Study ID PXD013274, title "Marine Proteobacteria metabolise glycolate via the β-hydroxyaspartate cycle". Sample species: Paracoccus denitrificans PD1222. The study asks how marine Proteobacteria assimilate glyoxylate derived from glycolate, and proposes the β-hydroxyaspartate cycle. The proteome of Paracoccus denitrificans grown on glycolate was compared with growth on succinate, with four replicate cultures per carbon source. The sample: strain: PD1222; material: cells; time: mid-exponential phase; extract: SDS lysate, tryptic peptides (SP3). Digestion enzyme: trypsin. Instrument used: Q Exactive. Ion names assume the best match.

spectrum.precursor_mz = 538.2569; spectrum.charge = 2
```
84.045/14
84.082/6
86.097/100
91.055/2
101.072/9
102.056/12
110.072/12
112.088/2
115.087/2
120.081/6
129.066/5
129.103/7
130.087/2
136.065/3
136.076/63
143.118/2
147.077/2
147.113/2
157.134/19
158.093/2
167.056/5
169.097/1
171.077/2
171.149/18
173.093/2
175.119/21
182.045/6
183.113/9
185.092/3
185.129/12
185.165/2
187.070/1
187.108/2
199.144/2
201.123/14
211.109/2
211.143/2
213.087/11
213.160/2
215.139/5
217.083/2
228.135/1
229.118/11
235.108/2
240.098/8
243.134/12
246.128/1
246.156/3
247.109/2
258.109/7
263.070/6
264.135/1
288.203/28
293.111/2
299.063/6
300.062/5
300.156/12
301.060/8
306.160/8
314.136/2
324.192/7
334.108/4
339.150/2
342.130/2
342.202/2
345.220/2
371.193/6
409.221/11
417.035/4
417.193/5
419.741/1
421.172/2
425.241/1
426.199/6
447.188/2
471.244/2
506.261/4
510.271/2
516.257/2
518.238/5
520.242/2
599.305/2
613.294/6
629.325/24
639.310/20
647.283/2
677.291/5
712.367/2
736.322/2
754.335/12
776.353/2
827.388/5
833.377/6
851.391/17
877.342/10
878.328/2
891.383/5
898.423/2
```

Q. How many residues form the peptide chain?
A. It has 9 residues.

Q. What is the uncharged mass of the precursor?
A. 1074.499 Da; that is (m/z − 1.00728) times 2.

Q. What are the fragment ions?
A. y1 +R (175.119), y2 +I (288.203), y5 +PED (629.325), y6 +M(+15.99) (776.353), y7 +D (891.383), b2 +LA (185.129), b3 +D (300.156), b4 +M(+15.99) (447.188), y1-NH3 (158.093), y5-H2O++ (306.160), y6-CH4SO (712.367), y7-CH4SO (827.388), y8-CH4SO (898.423), a2 (157.134), precursor-CH4SO++ (506.261), internal-ADM(+15.99) (334.108), internal-PED (342.130), imm. E-H2O (84.045), imm. L/I (86.097), imm. E (102.056), imm. R-NH3 (112.088)

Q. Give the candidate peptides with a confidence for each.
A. LADM(+15.99)PEDIR, almost certain, 99%

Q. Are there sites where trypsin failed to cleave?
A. It has none.

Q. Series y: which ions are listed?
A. y1, y2, y5, y6 and y7.

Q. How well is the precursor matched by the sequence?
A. Against the calculated m/z of 538.2581, the error is -2.1 ppm.

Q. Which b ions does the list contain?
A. b2, b3 and b4.